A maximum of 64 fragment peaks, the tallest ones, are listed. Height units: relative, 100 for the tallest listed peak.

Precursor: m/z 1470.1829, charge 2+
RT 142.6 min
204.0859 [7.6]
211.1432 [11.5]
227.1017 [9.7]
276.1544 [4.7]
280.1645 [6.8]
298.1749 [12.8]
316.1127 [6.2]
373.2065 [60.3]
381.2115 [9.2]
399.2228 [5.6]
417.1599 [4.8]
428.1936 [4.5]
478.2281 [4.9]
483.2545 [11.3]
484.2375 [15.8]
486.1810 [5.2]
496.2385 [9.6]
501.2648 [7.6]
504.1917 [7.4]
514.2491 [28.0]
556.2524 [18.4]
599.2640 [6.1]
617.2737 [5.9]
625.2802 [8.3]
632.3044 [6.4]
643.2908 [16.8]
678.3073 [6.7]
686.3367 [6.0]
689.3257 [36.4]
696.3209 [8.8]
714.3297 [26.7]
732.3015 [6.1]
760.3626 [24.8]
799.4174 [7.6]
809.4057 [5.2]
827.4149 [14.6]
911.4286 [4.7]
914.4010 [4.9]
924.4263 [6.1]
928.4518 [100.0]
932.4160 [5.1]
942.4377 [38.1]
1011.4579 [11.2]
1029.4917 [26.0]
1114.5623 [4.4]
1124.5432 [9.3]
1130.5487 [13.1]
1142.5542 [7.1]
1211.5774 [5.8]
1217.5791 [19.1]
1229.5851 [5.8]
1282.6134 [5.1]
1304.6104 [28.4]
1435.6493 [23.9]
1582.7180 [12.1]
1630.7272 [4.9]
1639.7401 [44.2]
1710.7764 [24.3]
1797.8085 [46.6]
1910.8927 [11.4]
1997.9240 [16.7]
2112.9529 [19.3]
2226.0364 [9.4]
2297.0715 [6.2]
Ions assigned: 928.4518 -> y(9), 373.2065 -> y(3), 1797.8085 -> y(18), 1639.7401 -> y(16), 942.4377 -> b(9), 689.3257 -> y(6), 1304.6104 -> y(13), 514.2491 -> b(5), 714.3297 -> b(7), 760.3626 -> y(7), 1710.7764 -> y(17), 1435.6493 -> y(14), 2112.9529 -> y(21), 1217.5791 -> y(12), 556.2524 -> PAAGMQ internal, 643.2908 -> b(6), 1997.9240 -> y(20), 484.2375 -> y(4)-NH3, 827.4149 -> b(8), 1130.5487 -> y(11), 298.1749 -> b(3), 1582.7180 -> y(15), 211.1432 -> b(2), 483.2545 -> y(4)-H2O, 1011.4579 -> b(10)-H2O, 227.1017 -> PE internal, 496.2385 -> b(5)-H2O, 2226.0364 -> y(22), 1124.5432 -> b(11)-H2O, 381.2115 -> b(4)-H2O, 696.3209 -> b(7)-H2O, 625.2802 -> b(6)-H2O, 501.2648 -> y(4), 799.4174 -> a(8), 1142.5542 -> b(11), 280.1645 -> b(3)-H2O, 632.3044 -> y(5), 2297.0715 -> y(23), 316.1127 -> DEA internal, 924.4263 -> b(9)-H2O, 686.3367 -> a(7), 1211.5774 -> b(12)-H2O, 1229.5851 -> b(12), 399.2228 -> b(4), 809.4057 -> b(8)-H2O, 1282.6134 -> b(13)-H2O, 417.1599 -> TDEA internal, 911.4286 -> y(9)-NH3, 276.1544 -> y(2), 428.1936 -> PAAGM internal, 1114.5623 -> a(11)
Candidate peptides:
#1 PLSTDEALDSLSAGFMSSTTPAAGMQPEK, probability 0.99
Chemical formula: C124H199N31O47S2 | Monoisotopic mass: 2938.3576 Da | Precursor error: -2.2 ppm | Matched intensity: 89% | Source protein: Calpastatin (cast, A0A671UB59) | Protein positions: 292-320 | Measured neutral mass: 2938.351 Da | Order not shown by the fragments: P1-L2, S10-L11, P21-A22, E28-K29

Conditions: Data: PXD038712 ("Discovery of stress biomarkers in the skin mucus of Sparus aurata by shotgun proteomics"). The biological material was derived from Sparus aurata. The sample: material: skin mucus; treatment: hypoxia. Protease for the digest: trypsin. Instrument for these spectra: Q Exactive.